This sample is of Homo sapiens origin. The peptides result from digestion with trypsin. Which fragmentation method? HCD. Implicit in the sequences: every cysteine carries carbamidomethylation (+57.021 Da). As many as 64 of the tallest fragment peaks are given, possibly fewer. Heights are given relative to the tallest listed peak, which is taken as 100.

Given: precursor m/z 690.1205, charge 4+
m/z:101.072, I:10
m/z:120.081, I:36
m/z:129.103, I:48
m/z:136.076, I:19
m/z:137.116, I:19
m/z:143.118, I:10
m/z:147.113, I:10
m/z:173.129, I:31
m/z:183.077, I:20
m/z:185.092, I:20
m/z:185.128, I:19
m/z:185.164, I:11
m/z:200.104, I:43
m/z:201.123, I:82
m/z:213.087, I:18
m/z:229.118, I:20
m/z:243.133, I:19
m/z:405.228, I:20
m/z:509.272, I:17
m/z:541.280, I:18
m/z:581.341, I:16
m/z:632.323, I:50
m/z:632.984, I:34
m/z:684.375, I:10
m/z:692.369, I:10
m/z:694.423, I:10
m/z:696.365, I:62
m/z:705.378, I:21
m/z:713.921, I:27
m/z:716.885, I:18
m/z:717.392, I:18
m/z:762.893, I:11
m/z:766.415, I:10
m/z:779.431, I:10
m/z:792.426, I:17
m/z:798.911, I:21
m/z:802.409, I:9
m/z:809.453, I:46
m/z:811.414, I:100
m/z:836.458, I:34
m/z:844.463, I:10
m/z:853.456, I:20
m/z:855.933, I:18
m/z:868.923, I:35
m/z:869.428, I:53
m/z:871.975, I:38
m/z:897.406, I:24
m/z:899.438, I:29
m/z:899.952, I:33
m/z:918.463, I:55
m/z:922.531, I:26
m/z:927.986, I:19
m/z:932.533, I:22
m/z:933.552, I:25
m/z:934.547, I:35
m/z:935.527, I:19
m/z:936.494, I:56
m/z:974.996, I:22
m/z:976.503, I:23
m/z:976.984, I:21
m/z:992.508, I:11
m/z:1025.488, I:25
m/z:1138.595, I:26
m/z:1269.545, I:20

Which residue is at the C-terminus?
Residue: lysine (K).

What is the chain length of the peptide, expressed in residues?
25 residues in total.

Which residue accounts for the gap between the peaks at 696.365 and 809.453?
Subtraction gives 113.088, which matches the residue mass of leucine or isoleucine (L/I) (113.084).

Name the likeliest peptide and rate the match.
DIKPQNLLVDPDTAVLKLCDFGSAK [0.99]

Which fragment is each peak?
ion	m/z
Imm-Q	101.07
Imm-F	120.08
y1-H2O	129.10
y1	147.11
a2	201.12
b2	229.12
b7++	405.23
y5	509.27
y15+++	541.28
b6	696.37
y13++	705.38
y14++	762.89
b7-NH3	792.43
y15-H2O++	802.41
b7	809.45
y15++	811.41
y16++	868.92
y16++ M+1	869.43
y8	897.41
y17++	918.46
b8	922.53
y18++	975.00
y10	1138.60

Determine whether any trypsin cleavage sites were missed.
1, C-terminal to K17.

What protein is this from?
Glycogen synthase kinase-3 alpha (GSK3A, P49840), residues 244 to 268.